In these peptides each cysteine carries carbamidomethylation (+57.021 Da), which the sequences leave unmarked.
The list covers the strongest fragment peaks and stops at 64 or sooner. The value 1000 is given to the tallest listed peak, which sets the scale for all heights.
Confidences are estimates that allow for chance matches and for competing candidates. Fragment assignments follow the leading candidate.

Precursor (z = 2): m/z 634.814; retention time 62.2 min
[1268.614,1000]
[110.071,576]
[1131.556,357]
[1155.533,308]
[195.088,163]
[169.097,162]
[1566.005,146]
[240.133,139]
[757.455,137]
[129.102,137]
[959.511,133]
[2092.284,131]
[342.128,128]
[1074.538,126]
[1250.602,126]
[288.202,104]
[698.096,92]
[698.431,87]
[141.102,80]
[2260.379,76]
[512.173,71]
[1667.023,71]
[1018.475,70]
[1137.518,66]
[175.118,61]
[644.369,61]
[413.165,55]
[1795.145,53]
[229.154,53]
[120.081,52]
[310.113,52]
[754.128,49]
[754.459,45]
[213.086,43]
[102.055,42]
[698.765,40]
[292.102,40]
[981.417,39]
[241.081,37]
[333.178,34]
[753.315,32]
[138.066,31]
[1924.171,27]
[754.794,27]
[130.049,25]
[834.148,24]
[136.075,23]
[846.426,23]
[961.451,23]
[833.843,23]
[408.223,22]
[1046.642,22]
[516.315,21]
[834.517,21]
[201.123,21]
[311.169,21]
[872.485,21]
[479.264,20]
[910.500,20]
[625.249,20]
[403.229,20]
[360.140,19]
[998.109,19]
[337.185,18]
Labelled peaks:
288.202  y2
403.229  y3
516.315  y4
644.369  y5
757.455  y6
872.485  y7
959.511  y8
1074.538  y9
1131.556  y10
195.088  b2
310.113  b3
512.173  b5
625.249  b6
753.315  b7
981.417  b9
1137.518  b10
292.102  b3-H2O
1268.614  prec
110.071  imm. H
Match: HGDSDLQLDRI 99%
PTMs: none | Cleavages seen: 10 of 10 | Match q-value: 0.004 | Taxon: Mus musculus | Observed mass: 1267.613 Da | Residues whose order the peaks leave open: none

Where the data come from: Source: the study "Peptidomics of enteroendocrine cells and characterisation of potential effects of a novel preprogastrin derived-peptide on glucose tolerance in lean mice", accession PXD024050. Sample from Mus musculus. The peptides went into the measurement without being digested by a protease. Tandem mass spectra were obtained on Q Exactive.